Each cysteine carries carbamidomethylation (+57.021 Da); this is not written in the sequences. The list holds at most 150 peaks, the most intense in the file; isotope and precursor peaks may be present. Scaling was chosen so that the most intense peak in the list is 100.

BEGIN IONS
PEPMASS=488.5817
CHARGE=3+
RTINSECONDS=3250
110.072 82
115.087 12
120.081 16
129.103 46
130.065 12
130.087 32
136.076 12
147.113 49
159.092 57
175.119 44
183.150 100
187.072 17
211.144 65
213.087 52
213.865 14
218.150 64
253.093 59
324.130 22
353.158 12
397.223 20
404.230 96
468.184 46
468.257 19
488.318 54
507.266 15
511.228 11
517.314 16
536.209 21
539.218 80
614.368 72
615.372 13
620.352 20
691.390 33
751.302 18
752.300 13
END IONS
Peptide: SQHDAPDVPIWAK
Estimated probability: 99%
Precursor mass error: +1.9 ppm; Backbone bonds with an ion: 9 of 12; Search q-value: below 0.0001
Peak identities: imm H 110.072; y1-H2O 129.103; y1-NH3 130.087; y1 147.113; imm W 159.092; internal PI-CO 183.150; internal DA 187.072; internal PI 211.144; internal PD 213.087; y2 218.150; internal HD 253.093; internal HDA 324.130; b3 353.158; internal PIW 397.223; y3 404.230; b4 468.184; a5 511.228; y4 517.314; b5 539.218; y5 614.368; y5+i 615.372; b7 751.302; b7+i 752.300

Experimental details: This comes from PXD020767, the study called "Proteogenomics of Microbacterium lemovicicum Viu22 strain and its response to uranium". Origin (species): Microbacterium sp. LEw-1055. Conditions of this sample: strain: Viu22. Digestion enzyme: trypsin. The mass spectrometer used for acquisition was Q Exactive HF.